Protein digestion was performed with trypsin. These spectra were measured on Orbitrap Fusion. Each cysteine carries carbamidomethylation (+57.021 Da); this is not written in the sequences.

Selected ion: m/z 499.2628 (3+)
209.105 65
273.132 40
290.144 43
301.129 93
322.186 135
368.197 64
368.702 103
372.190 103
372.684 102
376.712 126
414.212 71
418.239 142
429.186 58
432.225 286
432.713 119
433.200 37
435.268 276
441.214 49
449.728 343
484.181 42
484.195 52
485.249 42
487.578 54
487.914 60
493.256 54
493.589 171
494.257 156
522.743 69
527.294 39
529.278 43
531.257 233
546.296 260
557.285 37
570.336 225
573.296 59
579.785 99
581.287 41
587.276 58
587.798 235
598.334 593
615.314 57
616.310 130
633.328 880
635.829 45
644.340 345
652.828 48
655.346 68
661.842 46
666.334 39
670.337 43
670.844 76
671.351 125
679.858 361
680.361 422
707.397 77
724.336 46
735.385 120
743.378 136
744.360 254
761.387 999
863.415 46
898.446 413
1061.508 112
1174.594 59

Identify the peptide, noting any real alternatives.
#1 HAILYHQSQKDR (prob. 0.99)

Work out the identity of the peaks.
- y2, 290.14
- y3, 418.24
- y4, 546.30
- y5, 633.33
- y6, 761.39
- y7, 898.45
- y7++, 449.73
- y8, 1061.51
- y8++, 531.26
- y9, 1174.59
- y9++, 587.80
- y10++, 644.34
- y11++, 679.86
- b2, 209.11
- b3, 322.19
- b4, 435.27
- b5, 598.33
- b6, 735.39
- b6++, 368.20
- b7++, 432.23
- y5-H2O, 615.31
- y6-H2O, 743.38
- y6-NH3, 744.36
- y6-H2O++, 372.19
- y6-NH3++, 372.68
- y7-NH3++, 441.21
- y8-NH3++, 522.74
- y10-NH3++, 635.83
- y11-NH3++, 671.35
- a5, 570.34
- a6, 707.40
- p-H2O+++, 493.26
- p-NH3+++, 493.59
- internal-YH-CO, 273.13
- internal-YH, 301.13
- internal-LYH, 414.21
- internal-YHQ, 429.19
- internal-ILYH, 527.29
- y11++ 13C, 680.36

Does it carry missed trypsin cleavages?
Yes, 1; the enzyme did not cut after K10.

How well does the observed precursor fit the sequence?
Calculated m/z 499.2637 implies an error of -1.7 ppm.

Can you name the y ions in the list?
y2, y3, y4, y5, y6, y7, y8, y9, y10 and y11.